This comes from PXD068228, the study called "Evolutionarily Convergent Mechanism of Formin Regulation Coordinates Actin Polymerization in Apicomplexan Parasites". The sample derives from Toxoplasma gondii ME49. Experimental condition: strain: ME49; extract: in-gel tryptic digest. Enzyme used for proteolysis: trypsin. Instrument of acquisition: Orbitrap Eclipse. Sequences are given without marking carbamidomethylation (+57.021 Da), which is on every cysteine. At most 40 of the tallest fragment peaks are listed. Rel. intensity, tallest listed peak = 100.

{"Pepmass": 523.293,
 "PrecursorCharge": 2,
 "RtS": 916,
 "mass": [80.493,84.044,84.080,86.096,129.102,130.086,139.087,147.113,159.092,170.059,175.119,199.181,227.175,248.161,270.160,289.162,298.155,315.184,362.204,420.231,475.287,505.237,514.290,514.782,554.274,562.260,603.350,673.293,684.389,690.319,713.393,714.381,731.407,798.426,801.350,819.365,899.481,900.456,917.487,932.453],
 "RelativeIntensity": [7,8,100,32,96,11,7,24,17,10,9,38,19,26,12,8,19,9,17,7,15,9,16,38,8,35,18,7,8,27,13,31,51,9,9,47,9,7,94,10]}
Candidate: KWQQLNTK
Estimated probability: 99%
Theoretical neutral mass: 1044.5716 Da
Intensity explained: 72%
Source protein: Pre-mRNA processing splicing factor PRP8 (PRP8, A0A125YYU2)
Residues: 235-242
Species: Toxoplasma gondii
Order not fixed by the main ion series: none
What each peak is:
immonium Q-17	84.044
immonium K-17	84.080
immonium L/I	86.096
y1-18	129.102
y1-17	130.086
y1	147.113
immonium W	159.092
y2	248.161
b2-17	298.155
b2	315.184
y3	362.204
y4	475.287
parent-18^2+	514.290
parent-17^2+	514.782
b4-17	554.274
y5	603.350
b5	684.389
y6-18	713.393
y6-17	714.381
y6	731.407
b6	798.426
b7	899.481
y7-17	900.456
y7	917.487